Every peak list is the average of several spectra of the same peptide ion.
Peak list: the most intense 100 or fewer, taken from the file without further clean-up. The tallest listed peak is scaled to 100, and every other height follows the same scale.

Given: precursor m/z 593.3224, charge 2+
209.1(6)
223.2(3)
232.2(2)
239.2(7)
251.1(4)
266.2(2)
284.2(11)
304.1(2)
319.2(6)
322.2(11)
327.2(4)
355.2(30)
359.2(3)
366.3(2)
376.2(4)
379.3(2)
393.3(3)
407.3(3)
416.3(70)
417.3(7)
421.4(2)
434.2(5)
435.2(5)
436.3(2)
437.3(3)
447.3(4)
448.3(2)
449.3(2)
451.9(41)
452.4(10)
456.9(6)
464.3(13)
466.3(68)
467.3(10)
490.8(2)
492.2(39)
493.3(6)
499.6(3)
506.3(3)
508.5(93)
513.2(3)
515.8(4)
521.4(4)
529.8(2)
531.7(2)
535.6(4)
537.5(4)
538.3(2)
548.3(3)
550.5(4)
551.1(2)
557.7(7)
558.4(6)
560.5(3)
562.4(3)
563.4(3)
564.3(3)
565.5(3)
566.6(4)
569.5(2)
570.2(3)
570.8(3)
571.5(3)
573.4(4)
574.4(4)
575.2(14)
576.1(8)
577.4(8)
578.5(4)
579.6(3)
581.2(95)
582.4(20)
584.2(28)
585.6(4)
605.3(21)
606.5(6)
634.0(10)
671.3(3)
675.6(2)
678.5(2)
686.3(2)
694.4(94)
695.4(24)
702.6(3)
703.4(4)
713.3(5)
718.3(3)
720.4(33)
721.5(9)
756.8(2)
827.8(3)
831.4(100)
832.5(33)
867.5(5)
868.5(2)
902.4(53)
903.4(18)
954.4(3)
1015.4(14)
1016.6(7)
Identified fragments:
- 232.2: y2
- 266.2: b3-H2O
- 284.2: b3
- 319.2: y3
- 327.2: a4
- 355.2: b4
- 416.3: y7++
- 451.9: y8++
- 464.3: a5
- 466.3: y4
- 467.3: y4 M+1
- 492.2: b5
- 493.3: b5 M+1
- 508.5: y9++
- 581.2: y5
- 584.2: precursor-H2O++
- 605.3: b6
- 694.4: y6
- 695.4: y6 M+1
- 720.4: b7
- 721.5: b7 M+1
- 831.4: y7
- 832.5: y7 M+1
- 867.5: b8
- 868.5: b8 M+1
- 902.4: y8
- 903.4: y8 M+1
- 954.4: b9
- 1015.4: y9
- 1016.6: y9 M+1
Proposed peptides:
1. AVIAHIDFSGR	secure, 99%
Modifications: none
Formula: C53H84N16O15
Calculated monoisotopic mass: 1184.6302 Da
Matched intensity: 76%
Bond coverage: 8 of 10
Protein match: Large ribosomal subunit protein eL22 (rpl22, Q09668)
Species: Schizosaccharomyces pombe

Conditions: The sample is from Schizosaccharomyces pombe. MS/MS fragmentation: CID. Fragments were measured at unit resolution, so match them within 0.5 m/z.